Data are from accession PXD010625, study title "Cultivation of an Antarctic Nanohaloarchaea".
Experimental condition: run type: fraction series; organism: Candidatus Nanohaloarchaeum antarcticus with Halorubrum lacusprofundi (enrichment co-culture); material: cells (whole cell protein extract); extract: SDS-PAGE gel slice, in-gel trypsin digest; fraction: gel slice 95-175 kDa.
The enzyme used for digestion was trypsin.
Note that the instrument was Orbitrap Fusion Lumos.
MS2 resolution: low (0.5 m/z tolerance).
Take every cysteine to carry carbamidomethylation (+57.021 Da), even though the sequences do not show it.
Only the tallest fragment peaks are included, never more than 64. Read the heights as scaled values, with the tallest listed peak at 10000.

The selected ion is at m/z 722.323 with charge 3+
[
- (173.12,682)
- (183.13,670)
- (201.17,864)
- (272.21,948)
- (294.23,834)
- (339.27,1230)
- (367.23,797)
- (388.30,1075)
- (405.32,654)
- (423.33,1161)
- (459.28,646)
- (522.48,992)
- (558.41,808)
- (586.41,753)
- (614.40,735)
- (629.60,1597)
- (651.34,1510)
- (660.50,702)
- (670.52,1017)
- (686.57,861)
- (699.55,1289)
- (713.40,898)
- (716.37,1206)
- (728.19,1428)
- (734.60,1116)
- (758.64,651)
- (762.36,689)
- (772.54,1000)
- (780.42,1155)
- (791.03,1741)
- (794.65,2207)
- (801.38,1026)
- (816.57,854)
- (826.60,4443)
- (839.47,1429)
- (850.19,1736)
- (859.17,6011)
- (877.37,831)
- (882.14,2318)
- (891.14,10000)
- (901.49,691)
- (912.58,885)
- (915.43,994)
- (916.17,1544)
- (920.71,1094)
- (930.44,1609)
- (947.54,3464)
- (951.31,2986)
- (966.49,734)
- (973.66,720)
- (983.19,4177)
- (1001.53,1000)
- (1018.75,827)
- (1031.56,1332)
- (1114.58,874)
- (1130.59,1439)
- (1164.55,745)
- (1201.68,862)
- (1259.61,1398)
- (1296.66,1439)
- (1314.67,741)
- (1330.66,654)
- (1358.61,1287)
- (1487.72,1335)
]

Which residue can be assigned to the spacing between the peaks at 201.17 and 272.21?
The two peaks differ by 71.04; this matches alanine (A), residue mass 71.04.

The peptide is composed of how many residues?
It contains 19 residues.

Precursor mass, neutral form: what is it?
By the relation M = (m/z − 1.00728) × 3, M is 2163.947 Da.

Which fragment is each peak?
294.23 = y2 | 423.33 = y3 | 522.48 = y4 | 651.34 = y5 | 780.42 = y6 | 966.49 = y8 | 734.60 = y12^2+ | 791.03 = y13^2+ | 826.60 = y14^2+ | 891.14 = y15^2+ | 947.54 = y16^2+ | 983.19 = y17^2+ | 1018.75 = y18^2+ | 201.17 = b2 | 272.21 = b3 | 1314.67 = b12 | 405.32 = y3-H2O | 762.36 = y6-H2O | 183.13 = b2-H2O | 367.23 = b4-H2O | 1296.66 = b12-H2O | 173.12 = a2 | 716.37 = parent-H2O^3+

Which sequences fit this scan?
{"EAAIEALRDDDDAEEVEM[Oxidation]K": 0.99}

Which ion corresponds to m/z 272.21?
The ion b3 accounts for m/z 272.21: the first 3 residues (EAA), charge 1+.

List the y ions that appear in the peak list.
y2, y3, y4, y5, y6, y8, y12, y13, y14, y15, y16, y17 and y18.

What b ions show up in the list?
b2, b3 and b12.